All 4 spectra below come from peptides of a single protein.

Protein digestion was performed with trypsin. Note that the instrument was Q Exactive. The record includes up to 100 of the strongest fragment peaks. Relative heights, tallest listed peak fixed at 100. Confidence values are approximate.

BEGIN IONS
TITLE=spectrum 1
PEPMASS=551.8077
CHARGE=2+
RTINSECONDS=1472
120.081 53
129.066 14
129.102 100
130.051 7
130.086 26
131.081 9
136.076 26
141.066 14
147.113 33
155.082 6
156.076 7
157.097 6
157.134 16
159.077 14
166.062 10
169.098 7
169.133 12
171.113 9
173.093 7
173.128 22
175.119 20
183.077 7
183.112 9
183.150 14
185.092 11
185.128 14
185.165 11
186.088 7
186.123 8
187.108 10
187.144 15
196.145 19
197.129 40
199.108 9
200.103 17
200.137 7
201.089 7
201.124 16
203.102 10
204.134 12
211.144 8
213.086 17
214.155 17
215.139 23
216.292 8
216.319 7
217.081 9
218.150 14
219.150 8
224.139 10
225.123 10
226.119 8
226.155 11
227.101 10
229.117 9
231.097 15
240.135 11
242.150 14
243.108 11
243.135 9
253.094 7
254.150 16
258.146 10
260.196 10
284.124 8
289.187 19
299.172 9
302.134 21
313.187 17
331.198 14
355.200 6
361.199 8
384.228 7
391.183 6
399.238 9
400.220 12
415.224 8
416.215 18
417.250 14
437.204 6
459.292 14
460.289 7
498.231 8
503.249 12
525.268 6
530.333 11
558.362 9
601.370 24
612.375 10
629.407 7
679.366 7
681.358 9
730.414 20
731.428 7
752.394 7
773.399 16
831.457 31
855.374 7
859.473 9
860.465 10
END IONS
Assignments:
y1 147.113
y2 218.150
y3 289.187
y4 417.250
y5 530.333
y6 601.370
y7 730.414
y8 831.457
b2 159.077
y1-H2O 129.102
y1-NH3 130.086
y2-NH3 201.124
y4-H2O 399.238
y4-NH3 400.220
b2-H2O 141.066
b3-H2O 254.150
b4-H2O 355.200
a2 131.081
int. TEA-H2O 284.124
int. TEA 302.134
int. AIQ 313.187
int. AIQA 384.228
Candidates:
- GTITEAIQAAK: 99%

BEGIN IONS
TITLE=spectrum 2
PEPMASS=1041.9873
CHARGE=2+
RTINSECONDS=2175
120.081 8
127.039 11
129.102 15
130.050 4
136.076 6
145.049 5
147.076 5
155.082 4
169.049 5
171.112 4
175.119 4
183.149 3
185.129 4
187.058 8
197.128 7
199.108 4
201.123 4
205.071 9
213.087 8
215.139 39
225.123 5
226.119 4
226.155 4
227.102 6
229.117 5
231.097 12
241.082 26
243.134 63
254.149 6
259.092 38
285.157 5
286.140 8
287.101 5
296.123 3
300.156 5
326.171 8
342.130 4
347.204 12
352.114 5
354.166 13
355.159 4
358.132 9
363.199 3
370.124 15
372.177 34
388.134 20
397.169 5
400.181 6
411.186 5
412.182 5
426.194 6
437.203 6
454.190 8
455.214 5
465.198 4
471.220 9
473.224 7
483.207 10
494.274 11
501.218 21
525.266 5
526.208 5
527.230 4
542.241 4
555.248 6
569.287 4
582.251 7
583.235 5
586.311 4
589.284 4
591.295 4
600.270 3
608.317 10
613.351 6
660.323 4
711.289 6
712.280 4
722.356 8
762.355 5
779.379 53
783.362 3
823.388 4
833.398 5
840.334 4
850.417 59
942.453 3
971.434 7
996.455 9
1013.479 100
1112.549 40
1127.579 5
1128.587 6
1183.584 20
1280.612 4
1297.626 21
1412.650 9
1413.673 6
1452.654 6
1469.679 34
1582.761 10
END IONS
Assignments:
y3 347.204
y4 494.274
y5 608.317
y6 722.356
y7 779.379
y8 850.417
y9 1013.479
y10 1112.549
y11 1183.584
y12 1297.626
y13 1412.650
y14 1469.679
y15 1582.761
b2 243.134
b3 372.177
b4 501.218
b9 971.434
y5-NH3 591.295
y7-NH3 762.355
y8-NH3 833.398
y9-NH3 996.455
y12-NH3 1280.612
y14-NH3 1452.654
b2-H2O 225.123
b3-H2O 354.166
b4-H2O 483.207
a2 215.139
a4 473.224
int. LG 171.112
int. EE-CO 231.097
int. EE-H2O 241.082
int. EE 259.092
int. NAV 285.157
int. LGD 286.140
int. GDN 287.101
int. ELG 300.156
int. EEE-H2O 370.124
int. EEE 388.134
int. LGDN 400.181
immonium F 120.081
immonium Y 136.076
Candidates:
- IEEELGDNAVYAGNNFRTA: 99%

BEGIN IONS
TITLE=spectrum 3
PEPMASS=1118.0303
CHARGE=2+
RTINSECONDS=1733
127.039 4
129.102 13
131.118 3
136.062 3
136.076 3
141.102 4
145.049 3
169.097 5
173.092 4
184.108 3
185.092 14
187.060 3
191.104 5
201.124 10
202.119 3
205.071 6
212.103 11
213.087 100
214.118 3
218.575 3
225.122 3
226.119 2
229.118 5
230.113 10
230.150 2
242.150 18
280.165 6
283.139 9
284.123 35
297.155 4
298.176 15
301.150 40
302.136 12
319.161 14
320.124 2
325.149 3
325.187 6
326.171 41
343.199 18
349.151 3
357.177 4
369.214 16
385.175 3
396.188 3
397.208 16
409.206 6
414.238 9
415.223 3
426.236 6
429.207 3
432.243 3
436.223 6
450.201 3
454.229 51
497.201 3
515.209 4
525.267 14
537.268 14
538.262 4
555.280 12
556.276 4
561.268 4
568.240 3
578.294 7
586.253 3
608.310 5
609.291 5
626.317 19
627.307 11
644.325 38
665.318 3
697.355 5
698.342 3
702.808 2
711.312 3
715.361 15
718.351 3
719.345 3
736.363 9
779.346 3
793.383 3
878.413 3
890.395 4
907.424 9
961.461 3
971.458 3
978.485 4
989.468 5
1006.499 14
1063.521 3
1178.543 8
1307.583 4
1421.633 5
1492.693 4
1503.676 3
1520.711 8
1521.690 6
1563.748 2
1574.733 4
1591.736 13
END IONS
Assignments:
y2 191.104
y3 319.161
y4 432.243
y6 644.325
y7 715.361
b2 230.150
b5 578.294
b6 665.318
b7 736.363
b8 793.383
b9 907.424
b10 1006.499
b11 1063.521
b12 1178.543
b13 1307.583
b15 1421.633
b15^2 711.312
b16 1520.711
b17 1591.736
y2-H2O 173.092
y3-H2O 301.150
y3-NH3 302.136
y4-H2O 414.238
y4-NH3 415.223
y6-H2O 626.317
y6-NH3 627.307
y7-H2O 697.355
y7-NH3 698.342
b5-NH3 561.268
b7-H2O 718.351
b7-NH3 719.345
b9-NH3 890.395
b10-NH3 989.468
b15-NH3^2 702.808
b16-NH3 1503.676
a16 1492.693
a17 1563.748
int. GGV 214.118
int. APD 284.123
int. GVAP 325.187
int. PDI 326.171
int. IQT 343.199
int. YGQ 349.151
int. DIQ 357.177
int. APDI 397.208
int. TYGQ 450.201
int. PDIQ 454.229
int. PDIQT 555.280
immonium Y 136.076
Candidates:
- KTYGQSAGNVGDEGGVAPDIQTA: 99%

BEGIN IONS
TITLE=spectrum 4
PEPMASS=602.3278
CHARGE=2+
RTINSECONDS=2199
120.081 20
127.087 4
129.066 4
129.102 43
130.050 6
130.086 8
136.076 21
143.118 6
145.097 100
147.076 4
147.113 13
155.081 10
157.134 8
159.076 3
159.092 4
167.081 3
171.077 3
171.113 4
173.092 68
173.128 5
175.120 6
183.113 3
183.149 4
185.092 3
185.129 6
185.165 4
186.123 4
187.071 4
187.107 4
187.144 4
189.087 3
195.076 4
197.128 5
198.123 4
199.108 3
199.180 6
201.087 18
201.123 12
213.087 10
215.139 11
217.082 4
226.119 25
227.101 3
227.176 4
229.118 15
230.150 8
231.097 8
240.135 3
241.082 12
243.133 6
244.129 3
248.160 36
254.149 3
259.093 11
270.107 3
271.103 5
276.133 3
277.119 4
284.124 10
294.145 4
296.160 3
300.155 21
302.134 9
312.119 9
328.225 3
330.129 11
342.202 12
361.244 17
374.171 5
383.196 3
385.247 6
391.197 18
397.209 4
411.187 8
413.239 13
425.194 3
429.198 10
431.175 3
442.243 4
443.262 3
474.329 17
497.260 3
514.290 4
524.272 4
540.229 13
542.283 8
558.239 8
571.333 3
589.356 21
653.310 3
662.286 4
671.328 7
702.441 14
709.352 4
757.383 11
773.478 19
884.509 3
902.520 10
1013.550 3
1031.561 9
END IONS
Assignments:
y1 147.113
y2 248.160
y3 361.244
y4 474.329
y5 589.356
y6 702.441
y7 773.478
y8 902.520
y9 1031.561
b2 173.092
b3 302.134
b4 431.175
y1-H2O 129.102
y1-NH3 130.086
y2-H2O 230.150
y8-H2O 884.509
y9-H2O 1013.550
b2-H2O 155.081
b3-H2O 284.124
a2 145.097
int. ALD 300.155
int. AEE-H2O 312.119
int. LIT 328.225
int. AEE 330.129
int. LDL 342.202
int. ALDL 413.239
int. EALD 429.198
Candidates:
- TAEEALDLITK: 99%

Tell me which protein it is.
Enolase (ENO, Q9HDT3, Alternaria alternata).

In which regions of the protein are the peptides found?
KTYGQSAGNVGDEGGVAPDIQTA (199-221), TAEEALDLITK (220-230), GTITEAIQAAK (352-362), IEEELGDNAVYAGNNFRTA (417-435).

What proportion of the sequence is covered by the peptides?
62 of 438 amino acid residues (14%).